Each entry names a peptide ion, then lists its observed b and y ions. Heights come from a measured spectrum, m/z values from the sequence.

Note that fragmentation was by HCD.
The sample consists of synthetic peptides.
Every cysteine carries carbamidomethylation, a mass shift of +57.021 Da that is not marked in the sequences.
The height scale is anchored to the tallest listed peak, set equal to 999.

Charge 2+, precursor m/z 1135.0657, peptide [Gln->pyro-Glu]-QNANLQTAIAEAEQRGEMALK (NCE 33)
147.113	150	y1
226.082	50	b2
260.197	140	y2
297.119	190	b3
331.234	90	y3
411.162	759	b4
462.274	90	y4
524.246	999	b5
591.317	10	y5
648.339	50	y6
652.305	110	b6
666.832	20	y12++
723.375	20	y13++
753.353	170	b7
758.893	20	y14++
804.440	40	y7
809.417	50	y15++
824.390	30	b8
873.446	60	y16++
929.988	40	y17++
932.498	120	y8
937.474	30	b9
987.010	20	y18++
1008.511	10	b10
1022.528	20	y19++
1061.541	60	y9
1132.578	180	y10
1261.620	150	y11
1332.658	410	y12
1445.742	200	y13
1516.779	170	y14
1617.827	220	y15
1745.885	70	y16
1807.857	20	b17
1858.969	10	y17

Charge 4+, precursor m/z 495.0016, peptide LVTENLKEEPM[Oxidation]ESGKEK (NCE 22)
213.160	100	b2
461.221	20	y8++
555.266	10	y14+++
567.950	30	b15+++
588.949	999	y15+++
621.972	160	y16+++
767.875	40	y13++

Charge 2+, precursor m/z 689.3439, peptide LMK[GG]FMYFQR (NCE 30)
175.119	120	y1
245.132	50	b2
303.178	50	y2
450.246	180	y3
487.270	290	b3
567.282	320	y7++
613.309	330	y4
632.802	250	y8++
634.338	40	b4
744.350	519	y5
765.379	40	b5
891.418	999	y6
928.442	30	b6
1133.556	509	y7
1264.597	70	y8

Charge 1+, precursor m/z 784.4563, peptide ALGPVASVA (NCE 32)
242.150	130	b3
339.203	200	b4
438.271	999	b5
509.308	819	b6
543.314	430	y6
596.340	200	b7
600.335	200	y7
695.409	160	b8

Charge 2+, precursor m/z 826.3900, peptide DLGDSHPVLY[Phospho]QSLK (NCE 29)
147.113	130	y1
229.118	60	b2
260.197	70	y2
347.229	50	y3
401.167	20	b4
475.287	50	y4
488.199	30	b5
514.265	30	y8++
582.794	110	y9++
625.258	380	b6
626.310	180	y10++
653.279	20	b11++
683.824	30	y11++
696.795	30	b12++
712.334	240	y12++
718.317	100	y5
722.310	40	b7
768.877	290	y13++
821.379	80	b8
831.401	110	y6
930.470	60	y7
934.463	90	b9
1027.522	999	y8
1164.581	70	y9
1177.493	60	b10
1251.613	50	y10
1305.551	50	b11
1392.583	30	b12
1423.662	60	y12
1505.667	40	b13

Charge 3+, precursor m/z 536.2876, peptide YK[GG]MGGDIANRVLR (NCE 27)
136.074	70	immonium Y
175.119	20	y1
406.208	70	b2
421.272	160	y7++
507.296	20	y9++
535.807	340	y10++
537.249	40	b3
601.327	999	y11++
722.396	140	y12++
766.319	30	b6

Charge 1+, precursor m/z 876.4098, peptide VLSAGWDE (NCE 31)
213.160	629	b2
263.087	999	y2
300.192	569	b3
371.229	100	b4
428.250	290	b5
449.167	470	y3
506.188	250	y4
577.225	250	y5
614.330	390	b6
664.257	330	y6
729.357	270	b7